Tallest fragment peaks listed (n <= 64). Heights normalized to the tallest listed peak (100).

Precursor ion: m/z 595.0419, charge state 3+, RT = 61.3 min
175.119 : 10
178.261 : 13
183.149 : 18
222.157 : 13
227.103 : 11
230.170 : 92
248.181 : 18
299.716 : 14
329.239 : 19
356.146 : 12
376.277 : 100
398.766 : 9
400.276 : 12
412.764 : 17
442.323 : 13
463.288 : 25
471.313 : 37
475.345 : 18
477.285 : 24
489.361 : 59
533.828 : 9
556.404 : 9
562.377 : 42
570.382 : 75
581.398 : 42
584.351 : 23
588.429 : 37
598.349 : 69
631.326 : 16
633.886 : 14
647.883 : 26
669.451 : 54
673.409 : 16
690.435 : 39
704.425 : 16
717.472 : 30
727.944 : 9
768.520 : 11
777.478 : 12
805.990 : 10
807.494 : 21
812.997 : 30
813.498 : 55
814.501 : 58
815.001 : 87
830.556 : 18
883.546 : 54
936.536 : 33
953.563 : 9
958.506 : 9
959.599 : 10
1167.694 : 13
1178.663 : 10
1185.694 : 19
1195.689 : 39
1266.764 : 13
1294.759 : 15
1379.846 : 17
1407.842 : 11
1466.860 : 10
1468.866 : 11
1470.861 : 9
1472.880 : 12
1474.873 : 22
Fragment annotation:
y1 376.28
y2 489.36
y3 588.43
y4 717.47
y5 830.56
y6 959.60
y8 1185.69
y10^2 727.94
b1 329.24
b2 442.32
b3^2 299.72
b5^2 412.76
b6 953.56
b6^2 477.29
b7^2 533.83
b8 1195.69
b8^2 598.35
b9 1294.76
b9^2 647.88
b10 1407.84
b10^2 704.43
y8-H2O 1167.69
y8-H2O^2 584.35
b3-NH3 581.40
b5-NH3 807.49
b6-NH3 936.54
b8-NH3 1178.66
a9 1266.76
a10 1379.85
internal PE 227.10
internal PEE 356.15
cleaved tag 230.17
Sequence: [TMT6plex]-VLRPEELEVLK[TMT6plex]
Reliability: 0.99
Other possibilities: none
PTMs: a TMT 6/10/11-plex tag on the N-terminus and a TMT 6/10/11-plex tag on K11 | Molecular formula: C76[13C]8H145N17[15N]2O22 | Mass error: +1.0 ppm | Matched intensity: 51% | Order not shown by the fragments: P4-E5

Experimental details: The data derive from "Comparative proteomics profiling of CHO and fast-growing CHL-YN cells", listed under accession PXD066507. Sampled organism(s): Cricetulus griseus. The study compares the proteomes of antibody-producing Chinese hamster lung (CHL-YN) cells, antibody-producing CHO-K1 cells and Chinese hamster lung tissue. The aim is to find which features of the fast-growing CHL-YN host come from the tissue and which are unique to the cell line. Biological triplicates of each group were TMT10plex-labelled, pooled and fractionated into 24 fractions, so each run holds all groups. Recorded for this sample: tmt channels: CHO-K1-IgG cells, CHL-YN-IgG cells, lung tissue (triplicates); fraction: 12. Cleavage enzyme: trypsin. Fragmentation: HCD; instrument: Orbitrap Fusion Lumos.